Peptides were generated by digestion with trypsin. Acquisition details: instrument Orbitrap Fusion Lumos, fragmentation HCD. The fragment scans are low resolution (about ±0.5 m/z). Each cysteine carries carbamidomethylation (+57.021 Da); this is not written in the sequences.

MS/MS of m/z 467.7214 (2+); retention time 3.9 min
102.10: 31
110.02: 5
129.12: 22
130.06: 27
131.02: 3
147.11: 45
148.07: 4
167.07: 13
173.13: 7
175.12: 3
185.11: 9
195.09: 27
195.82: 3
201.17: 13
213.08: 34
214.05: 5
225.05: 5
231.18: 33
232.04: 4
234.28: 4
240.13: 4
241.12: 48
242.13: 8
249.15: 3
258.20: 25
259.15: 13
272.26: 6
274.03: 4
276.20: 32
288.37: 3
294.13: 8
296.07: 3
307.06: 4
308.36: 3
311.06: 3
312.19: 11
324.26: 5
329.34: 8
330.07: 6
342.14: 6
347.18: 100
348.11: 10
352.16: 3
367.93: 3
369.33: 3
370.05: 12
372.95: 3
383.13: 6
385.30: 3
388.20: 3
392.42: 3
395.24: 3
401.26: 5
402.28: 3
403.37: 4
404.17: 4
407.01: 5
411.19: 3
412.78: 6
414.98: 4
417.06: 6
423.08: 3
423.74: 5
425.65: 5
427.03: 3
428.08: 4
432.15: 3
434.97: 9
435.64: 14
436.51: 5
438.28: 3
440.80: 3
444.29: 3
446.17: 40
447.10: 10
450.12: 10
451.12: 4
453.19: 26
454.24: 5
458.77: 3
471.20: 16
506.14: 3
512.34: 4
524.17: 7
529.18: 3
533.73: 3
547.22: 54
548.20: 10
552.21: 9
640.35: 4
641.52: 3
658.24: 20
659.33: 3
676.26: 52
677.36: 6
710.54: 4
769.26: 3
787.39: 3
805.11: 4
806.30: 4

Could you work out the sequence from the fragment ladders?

At charge 2+, a precursor m/z of 467.7214 gives a neutral mass of 933.428 Da.

y series read C-terminus first; origin at water plus a proton (19.018):
y1 147.11: +128.09 = K/Q
y2 276.20: +129.09 = E
y3 347.18: +70.98 = A
y4 446.17: +98.99 = V
y5 547.22: +101.05 = T
y6 676.26: +129.04 = E
From the last y ion up to MH+: 258.18 = perhaps E + E

The steps fix (258.18 Da)ETVAE(K/Q), where a mass stands for residues that they leave open.

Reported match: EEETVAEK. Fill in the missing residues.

258.18 Da is EE, whose residues add up to 258.085.
The whole peptide comes to 933.429 Da, against 933.428 measured.

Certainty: 99%
Peak assignments: {"102.10": "a1", "129.12": "y1-H2O", "130.06": "y1-NH3", "147.11": "y1", "231.18": "a2", "241.12": "b2-H2O", "258.20": "y2-H2O", "276.20": "y2", "347.18": "y3", "370.05": "b3-H2O", "388.20": "b3", "446.17": "y4", "447.10": "y4 iso1", "471.20": "b4-H2O", "547.22": "y5", "548.20": "y5 iso1", "658.24": "y6-H2O", "676.26": "y6", "677.36": "y6 iso1", "787.39": "y7-H2O"}